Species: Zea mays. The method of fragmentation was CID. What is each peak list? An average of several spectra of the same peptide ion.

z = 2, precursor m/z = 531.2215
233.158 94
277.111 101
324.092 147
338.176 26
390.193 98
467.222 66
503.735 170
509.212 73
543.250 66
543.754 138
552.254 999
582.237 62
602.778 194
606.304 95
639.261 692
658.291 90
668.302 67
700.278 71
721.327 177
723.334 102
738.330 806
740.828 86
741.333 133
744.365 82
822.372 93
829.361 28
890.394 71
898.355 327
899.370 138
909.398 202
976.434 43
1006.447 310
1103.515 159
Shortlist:
  YC[+57.0215]VGDEYR (0.99)
Mods: carbamidomethylation on C2 | Elemental formula: C45H64N12O16S | Calculated mass: 1060.4284 Da | Explained intensity: 38% | Bond coverage: 6 of 7 | Order taken from the database: Y7-R8
Explained peaks:
738.330,y6+
639.261,y5+
898.355,y7+
324.092,b2+
899.370,y7+ M+1
467.222,y3+
582.237,y4+
338.176,y2+